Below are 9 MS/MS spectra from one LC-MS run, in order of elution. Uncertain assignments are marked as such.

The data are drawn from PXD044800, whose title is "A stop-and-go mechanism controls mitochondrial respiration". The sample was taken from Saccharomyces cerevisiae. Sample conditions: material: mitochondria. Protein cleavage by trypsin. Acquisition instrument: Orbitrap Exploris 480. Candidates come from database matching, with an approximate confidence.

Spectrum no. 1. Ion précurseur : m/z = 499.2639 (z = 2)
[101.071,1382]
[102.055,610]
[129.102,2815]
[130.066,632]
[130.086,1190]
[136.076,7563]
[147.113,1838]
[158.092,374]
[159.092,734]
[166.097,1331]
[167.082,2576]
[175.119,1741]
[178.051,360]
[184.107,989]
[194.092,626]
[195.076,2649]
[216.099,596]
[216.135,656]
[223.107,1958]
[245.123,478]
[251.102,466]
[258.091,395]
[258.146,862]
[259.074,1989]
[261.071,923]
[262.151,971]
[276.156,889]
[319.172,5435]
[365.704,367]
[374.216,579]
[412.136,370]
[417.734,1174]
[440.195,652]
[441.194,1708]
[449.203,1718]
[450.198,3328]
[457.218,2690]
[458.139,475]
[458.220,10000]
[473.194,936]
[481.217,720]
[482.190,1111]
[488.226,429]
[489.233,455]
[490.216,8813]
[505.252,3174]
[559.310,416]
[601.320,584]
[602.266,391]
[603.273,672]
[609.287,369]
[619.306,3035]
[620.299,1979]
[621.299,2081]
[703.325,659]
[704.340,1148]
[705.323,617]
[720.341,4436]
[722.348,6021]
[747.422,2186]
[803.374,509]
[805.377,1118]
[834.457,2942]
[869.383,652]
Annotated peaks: 147.113 is y(1); 276.156 is y(2); 747.422 is y(6); 374.216 is y(6)^2; 834.457 is y(7); 417.734 is y(7)^2; 251.102 is b(2); 609.287 is b(5); 129.102 is y(1)-18; 130.086 is y(1)-17; 258.146 is y(2)-18; 601.320 is y(5)-18; 365.704 is y(6)-17^2; 223.107 is a(2); 102.055 is imm. E; 136.076 is imm. Y
Assignment: YSKETIEK (98%)
Theoretical neutral mass: 996.5128 Da
Explained intensity: 24%
Backbone bonds with an ion: 5 of 7
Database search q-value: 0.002
Protein match: Citrate synthase, mitochondrial (CIT1, P00890)
Order not fixed by the main ion series: K3-T5

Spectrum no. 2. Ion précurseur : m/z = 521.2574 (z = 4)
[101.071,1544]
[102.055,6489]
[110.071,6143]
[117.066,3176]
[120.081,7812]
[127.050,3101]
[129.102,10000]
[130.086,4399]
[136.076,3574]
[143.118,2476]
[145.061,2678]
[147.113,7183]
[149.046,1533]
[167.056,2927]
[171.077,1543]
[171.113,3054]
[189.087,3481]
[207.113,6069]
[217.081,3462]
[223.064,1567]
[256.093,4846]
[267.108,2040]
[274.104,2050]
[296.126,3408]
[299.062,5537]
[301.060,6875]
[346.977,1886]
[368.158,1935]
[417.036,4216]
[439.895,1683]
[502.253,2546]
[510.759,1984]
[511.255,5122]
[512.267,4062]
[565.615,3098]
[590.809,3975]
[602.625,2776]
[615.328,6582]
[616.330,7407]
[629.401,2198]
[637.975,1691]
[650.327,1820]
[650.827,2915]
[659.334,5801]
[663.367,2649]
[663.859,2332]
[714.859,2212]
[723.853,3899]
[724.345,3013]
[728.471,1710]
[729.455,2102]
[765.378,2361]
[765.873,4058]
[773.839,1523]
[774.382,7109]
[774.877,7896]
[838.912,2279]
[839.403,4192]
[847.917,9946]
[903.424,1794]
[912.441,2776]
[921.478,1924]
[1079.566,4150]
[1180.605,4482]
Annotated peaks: 147.113 is y(1); 921.478 is y(7); 1079.566 is y(9); 1180.605 is y(10); 590.809 is y(10)^2; 659.334 is y(11)^2; 439.895 is y(11)^3; 723.853 is y(12)^2; 774.382 is y(13)^2; 847.917 is y(14)^2; 565.615 is y(14)^3; 912.441 is y(15)^2; 171.113 is b(2); 129.102 is y(1)-18; 130.086 is y(1)-17; 650.327 is y(11)-18^2; 650.827 is y(11)-17^2; 714.859 is y(12)-18^2; 765.378 is y(13)-18^2; 765.873 is y(13)-17^2; 838.912 is y(14)-18^2; 839.403 is y(14)-17^2; 903.424 is y(15)-18^2; 143.118 is a(2); 117.066 is int(GS-28); 127.050 is int(GS-18); 145.061 is int(GS); 171.077 is int(TS-18); 189.087 is int(TS); 217.081 is int(SE); 256.093 is int(GSE-18); 267.108 is int(EH); 274.104 is int(GSE); 368.158 is int(TEH); 102.055 is imm. E; 110.071 is imm. H; 120.081 is imm. F; 136.076 is imm. Y; 774.877 is y(13)^2 isotope
Assignment: IGSEFTEHTSANNNRYLK with an M+1 precursor (99%)
Theoretical neutral mass: 2079.9974 Da
Explained intensity: 65%
Backbone bonds with an ion: 10 of 17
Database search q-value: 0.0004
Protein match: Single-stranded DNA-binding protein RIM1, mitochondrial (RIM1, P32445)
Order not fixed by the main ion series: I1-G2, S10-A11, N12-L17

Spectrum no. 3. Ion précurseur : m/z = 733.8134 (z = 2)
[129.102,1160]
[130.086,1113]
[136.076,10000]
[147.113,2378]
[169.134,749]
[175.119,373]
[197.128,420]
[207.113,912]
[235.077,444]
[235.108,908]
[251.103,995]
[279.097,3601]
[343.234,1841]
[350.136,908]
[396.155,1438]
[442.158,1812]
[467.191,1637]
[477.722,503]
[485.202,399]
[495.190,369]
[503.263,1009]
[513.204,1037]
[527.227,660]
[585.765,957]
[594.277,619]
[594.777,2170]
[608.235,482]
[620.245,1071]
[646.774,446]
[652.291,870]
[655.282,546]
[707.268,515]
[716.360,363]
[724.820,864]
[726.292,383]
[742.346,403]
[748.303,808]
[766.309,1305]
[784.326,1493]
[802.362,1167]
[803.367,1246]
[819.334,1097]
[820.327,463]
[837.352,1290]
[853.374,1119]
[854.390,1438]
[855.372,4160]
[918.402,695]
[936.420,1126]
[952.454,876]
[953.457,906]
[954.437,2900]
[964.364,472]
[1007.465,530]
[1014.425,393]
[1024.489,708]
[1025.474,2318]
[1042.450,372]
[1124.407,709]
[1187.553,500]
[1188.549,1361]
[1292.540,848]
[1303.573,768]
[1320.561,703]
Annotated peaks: 147.113 is y(1); 343.234 is y(3); 503.263 is y(4); 784.326 is y(6); 855.372 is y(7); 954.437 is y(8); 477.722 is y(8)^2; 1025.474 is y(9); 1188.549 is y(10); 594.777 is y(10)^2; 1303.573 is y(11); 652.291 is y(11)^2; 279.097 is b(2); 442.158 is b(3); 513.204 is b(4); 964.364 is b(8); 1124.407 is b(9); 129.102 is y(1)-18; 130.086 is y(1)-17; 766.309 is y(6)-18; 837.352 is y(7)-18; 936.420 is y(8)-18; 1007.465 is y(9)-18; 585.765 is y(10)-18^2; 495.190 is b(4)-18; 251.103 is a(2); 724.820 is prec-18^2; 169.134 is int(PV-28); 197.128 is int(PV); 207.113 is int(YA-28); 235.108 is int(YA); 350.136 is int(DYA); 136.076 is imm. Y
Assignment: YDYAVAEQC[Carbamidomethyl]PVK with an aluminium ion in place of three protons (+23.958 Da) (unlocalised) (90%)
Protein match: Cytochrome b-c1 complex subunit 2, mitochondrial (QCR2, P07257)

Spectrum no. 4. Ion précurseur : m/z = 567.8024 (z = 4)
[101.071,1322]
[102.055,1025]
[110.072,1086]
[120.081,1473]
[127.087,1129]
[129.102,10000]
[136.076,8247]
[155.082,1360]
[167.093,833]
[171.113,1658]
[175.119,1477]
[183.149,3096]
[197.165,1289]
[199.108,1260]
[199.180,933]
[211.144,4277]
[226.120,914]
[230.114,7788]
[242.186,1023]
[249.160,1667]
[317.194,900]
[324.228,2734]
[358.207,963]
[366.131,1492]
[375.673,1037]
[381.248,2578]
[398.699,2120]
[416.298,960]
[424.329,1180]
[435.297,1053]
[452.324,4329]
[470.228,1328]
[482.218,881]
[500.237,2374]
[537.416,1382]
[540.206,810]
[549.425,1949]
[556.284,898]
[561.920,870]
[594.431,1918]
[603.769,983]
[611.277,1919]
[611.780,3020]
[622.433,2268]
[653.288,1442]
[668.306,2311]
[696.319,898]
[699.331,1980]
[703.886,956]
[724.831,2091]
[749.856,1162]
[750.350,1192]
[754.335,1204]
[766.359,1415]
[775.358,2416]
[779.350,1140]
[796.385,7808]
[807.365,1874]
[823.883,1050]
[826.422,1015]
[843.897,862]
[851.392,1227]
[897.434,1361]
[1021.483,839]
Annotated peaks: 230.114 is y(2); 358.207 is y(3); 699.331 is y(6); 796.385 is y(7); 398.699 is y(7)^2; 897.434 is y(8); 603.769 is y(10)^2; 668.306 is y(11)^2; 724.831 is y(12)^2; 775.358 is y(13)^2; 823.883 is y(14)^2; 242.186 is b(2); 452.324 is b(4); 622.433 is b(6); 779.350 is y(7)-17; 766.359 is y(13)-18^2; 843.897 is y(15)-17^2; 435.297 is b(4)-17; 424.329 is a(4); 594.431 is a(6); 324.228 is int(IPL); 381.248 is int(PLLG); 470.228 is int(PEDK); 540.206 is int(EDH[Carbamidomethyl]T); 102.055 is imm. E; 110.072 is imm. H
Assignment: KIPLLGPTLEDH[Carbamidomethyl]TPPEDKPN (50%) / KIPLLGPTLED[Carbamidomethyl]HTPPEDKPN (20%) / something else (30%)
These differ only in where the modification sits.

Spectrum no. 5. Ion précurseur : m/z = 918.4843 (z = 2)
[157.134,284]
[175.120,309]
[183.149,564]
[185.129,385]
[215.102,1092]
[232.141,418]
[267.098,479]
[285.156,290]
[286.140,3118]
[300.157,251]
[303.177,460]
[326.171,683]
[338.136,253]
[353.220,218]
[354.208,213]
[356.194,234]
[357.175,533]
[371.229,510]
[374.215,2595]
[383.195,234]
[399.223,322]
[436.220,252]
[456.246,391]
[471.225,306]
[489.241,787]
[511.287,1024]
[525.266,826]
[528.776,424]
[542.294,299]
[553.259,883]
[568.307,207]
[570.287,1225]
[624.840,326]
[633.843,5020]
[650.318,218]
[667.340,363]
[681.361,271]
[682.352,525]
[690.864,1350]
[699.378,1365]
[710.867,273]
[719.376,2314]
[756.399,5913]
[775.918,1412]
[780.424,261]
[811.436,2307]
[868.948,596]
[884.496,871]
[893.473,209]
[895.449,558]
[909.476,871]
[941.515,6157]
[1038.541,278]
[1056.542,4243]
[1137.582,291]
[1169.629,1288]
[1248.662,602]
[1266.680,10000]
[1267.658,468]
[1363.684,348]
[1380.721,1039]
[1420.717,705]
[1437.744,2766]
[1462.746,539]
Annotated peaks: 175.120 is y(1); 232.141 is y(2); 303.177 is y(3); 374.215 is y(4); 489.241 is y(5); 699.378 is y(7); 756.399 is y(8); 884.496 is y(9); 941.515 is y(10); 1056.542 is y(11); 528.776 is y(11)^2; 1169.629 is y(12); 1266.680 is y(13); 633.843 is y(13)^2; 1380.721 is y(14); 690.864 is y(14)^2; 1437.744 is y(15); 719.376 is y(15)^2; 775.918 is y(16)^2; 811.436 is y(17)^2; 868.948 is y(18)^2; 215.102 is b(2); 286.140 is b(3); 399.223 is b(4); 456.246 is b(5); 570.287 is b(6); 667.340 is b(7); 780.424 is b(8); 895.449 is b(9); 1137.582 is b(12); 1462.746 is b(15); 681.361 is y(7)-18; 682.352 is y(7)-17; 1038.541 is y(11)-18; 1248.662 is y(13)-18; 624.840 is y(13)-18^2; 1363.684 is y(14)-17; 1420.717 is y(15)-17; 710.867 is y(15)-17^2; 553.259 is b(6)-17; 650.318 is b(7)-17; 371.229 is a(4); 542.294 is a(6); 909.476 is prec-18^2; 157.134 is int(AL-28); 185.129 is int(AL); 285.156 is int(LGN); 300.157 is int(DAL); 326.171 is int(PID); 356.194 is int(ALGN); 357.175 is int(DALG); 383.195 is int(PIDG); 511.287 is int(PIDGK); 525.266 is int(PIDAAG); 568.307 is int(PIDGKG)
Assignment: VDALGNPIDGKGPIDAAGR (99%)
Theoretical neutral mass: 1834.9537 Da
Explained intensity: 96%
Backbone bonds with an ion: 17 of 18
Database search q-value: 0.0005
Protein match: ATP synthase subunit alpha, mitochondrial (ATP1, P07251)
Order not fixed by the main ion series: P13-I14

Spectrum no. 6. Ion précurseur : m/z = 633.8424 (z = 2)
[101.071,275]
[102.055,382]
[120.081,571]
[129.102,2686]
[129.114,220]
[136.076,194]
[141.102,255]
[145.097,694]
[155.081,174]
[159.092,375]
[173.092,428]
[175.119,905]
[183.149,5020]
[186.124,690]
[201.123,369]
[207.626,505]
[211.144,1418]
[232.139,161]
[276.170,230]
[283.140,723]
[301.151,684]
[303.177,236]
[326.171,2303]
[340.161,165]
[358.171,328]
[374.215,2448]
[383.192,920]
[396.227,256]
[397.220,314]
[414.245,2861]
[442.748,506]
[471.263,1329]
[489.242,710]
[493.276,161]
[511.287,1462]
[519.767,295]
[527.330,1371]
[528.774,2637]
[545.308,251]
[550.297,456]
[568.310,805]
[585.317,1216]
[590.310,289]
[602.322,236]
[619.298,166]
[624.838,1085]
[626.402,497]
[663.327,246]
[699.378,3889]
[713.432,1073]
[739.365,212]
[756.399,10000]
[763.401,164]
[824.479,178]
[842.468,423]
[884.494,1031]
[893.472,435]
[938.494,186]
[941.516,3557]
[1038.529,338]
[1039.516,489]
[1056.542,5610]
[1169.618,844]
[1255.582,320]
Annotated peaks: 175.119 is y(1); 232.139 is y(2); 303.177 is y(3); 374.215 is y(4); 489.242 is y(5); 602.322 is y(6); 699.378 is y(7); 756.399 is y(8); 884.494 is y(9); 442.748 is y(9)^2; 941.516 is y(10); 471.263 is y(10)^2; 1056.542 is y(11); 528.774 is y(11)^2; 1169.618 is y(12); 585.317 is y(12)^2; 211.144 is b(2); 326.171 is b(3); 383.192 is b(4); 511.287 is b(5); 568.310 is b(6); 893.472 is b(9); 1038.529 is y(11)-18; 1039.516 is y(11)-17; 519.767 is y(11)-18^2; 493.276 is b(5)-18; 550.297 is b(6)-18; 183.149 is a(2); 624.838 is prec-18^2; 155.081 is int(GP); 186.124 is int(GK); 301.151 is int(DGK); 358.171 is int(DGKG); 129.114 is imm. R
Assignment: PIDGKGPIDAAGR (99%)
Theoretical neutral mass: 1265.6728 Da
Explained intensity: 76%
Backbone bonds with an ion: 12 of 12
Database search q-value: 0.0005
Protein match: ATP synthase subunit alpha, mitochondrial (ATP1, P07251)
Order not fixed by the main ion series: none

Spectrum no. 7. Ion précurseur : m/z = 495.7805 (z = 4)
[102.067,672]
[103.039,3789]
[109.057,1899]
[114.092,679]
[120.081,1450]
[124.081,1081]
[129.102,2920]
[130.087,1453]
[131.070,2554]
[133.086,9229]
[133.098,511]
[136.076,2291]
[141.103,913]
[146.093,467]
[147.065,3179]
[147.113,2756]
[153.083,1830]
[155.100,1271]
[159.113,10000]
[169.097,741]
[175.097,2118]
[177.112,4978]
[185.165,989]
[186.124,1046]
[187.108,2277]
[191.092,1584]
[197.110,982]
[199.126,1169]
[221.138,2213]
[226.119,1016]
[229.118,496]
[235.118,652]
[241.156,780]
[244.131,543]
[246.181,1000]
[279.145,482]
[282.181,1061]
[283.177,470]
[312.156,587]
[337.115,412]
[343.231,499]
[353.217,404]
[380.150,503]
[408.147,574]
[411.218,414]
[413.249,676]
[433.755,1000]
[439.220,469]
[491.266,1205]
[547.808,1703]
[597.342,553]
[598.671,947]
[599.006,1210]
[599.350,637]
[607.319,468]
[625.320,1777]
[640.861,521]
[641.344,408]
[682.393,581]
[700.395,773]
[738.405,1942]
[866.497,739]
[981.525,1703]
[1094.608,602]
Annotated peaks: 147.113 is y(1); 246.181 is y(2); 625.320 is y(5); 738.405 is y(6); 866.497 is y(7); 433.755 is y(7)^2; 981.525 is y(8); 491.266 is y(8)^2; 1094.608 is y(9); 547.808 is y(9)^2; 597.342 is y(10)^2; 640.861 is y(11)^2; 598.671 is y(15)^3; 187.108 is b(2); 599.350 is b(5); 700.395 is b(6); 129.102 is y(1)-18; 130.087 is y(1)-17; 169.097 is b(2)-18; 282.181 is b(3)-18; 682.393 is b(6)-18; 159.113 is a(2); 413.249 is int(LK[Carbamidomethyl]N); 136.076 is imm. Y; 599.006 is y(15)^3 isotope
Assignment: SVLK[Carbamidomethyl]NTSVIDKIESYVK (65%) / [Carbamidomethyl]-SVLKNTSVIDKIESYVK (5%) / something else (30%)
These differ only in where the modification sits.

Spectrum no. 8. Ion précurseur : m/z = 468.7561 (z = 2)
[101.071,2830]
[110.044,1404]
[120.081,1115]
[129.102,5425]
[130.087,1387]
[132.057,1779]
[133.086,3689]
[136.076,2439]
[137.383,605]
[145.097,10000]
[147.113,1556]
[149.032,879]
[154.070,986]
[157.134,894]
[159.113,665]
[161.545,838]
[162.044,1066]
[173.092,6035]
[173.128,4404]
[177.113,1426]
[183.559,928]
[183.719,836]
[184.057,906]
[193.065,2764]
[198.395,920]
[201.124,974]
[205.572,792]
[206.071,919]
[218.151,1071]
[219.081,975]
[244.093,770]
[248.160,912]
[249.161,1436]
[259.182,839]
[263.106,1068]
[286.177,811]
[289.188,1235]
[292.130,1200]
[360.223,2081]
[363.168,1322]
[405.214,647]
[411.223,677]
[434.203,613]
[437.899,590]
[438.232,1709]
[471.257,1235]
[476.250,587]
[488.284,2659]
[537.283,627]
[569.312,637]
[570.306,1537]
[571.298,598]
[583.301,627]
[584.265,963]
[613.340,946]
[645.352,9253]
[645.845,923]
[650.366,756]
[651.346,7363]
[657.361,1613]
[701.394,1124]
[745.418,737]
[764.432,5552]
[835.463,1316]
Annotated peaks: 147.113 is y(1); 218.151 is y(2); 289.188 is y(3); 360.223 is y(4); 488.284 is y(5); 651.346 is y(6); 764.432 is y(7); 835.463 is y(8); 173.092 is b(2); 286.177 is b(3); 129.102 is y(1)-18; 130.087 is y(1)-17; 201.124 is y(2)-17; 471.257 is y(5)-17; 145.097 is a(2); 363.168 is int(YQA); 405.214 is int(LYQ); 434.203 is int(YQAA); 476.250 is int(ALYQ); 101.071 is imm. Q; 136.076 is imm. Y
Assignment: TALYQAAAK (90%)
Theoretical neutral mass: 935.5076 Da
Explained intensity: 49%
Backbone bonds with an ion: 8 of 8
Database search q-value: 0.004
Protein match: ATP synthase subunit 5, mitochondrial (ATP5, P09457)
Order not fixed by the main ion series: none

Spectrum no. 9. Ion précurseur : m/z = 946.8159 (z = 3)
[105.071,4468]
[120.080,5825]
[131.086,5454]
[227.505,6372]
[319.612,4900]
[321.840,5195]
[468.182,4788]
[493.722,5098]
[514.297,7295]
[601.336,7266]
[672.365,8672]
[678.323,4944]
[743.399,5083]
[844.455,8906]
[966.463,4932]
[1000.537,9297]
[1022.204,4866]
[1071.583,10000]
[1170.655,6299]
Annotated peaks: 514.297 is y(4); 601.336 is y(5); 672.365 is y(6); 743.399 is y(7); 844.455 is y(8); 1000.537 is y(9); 1071.583 is y(10); 1170.655 is y(11); 966.463 is b(8); 120.080 is imm. F
Assignment: ESNFLIDFLM[Oxidation]GGVSAAVAK[Formyl]TAASPIER (40%) / something else (60%)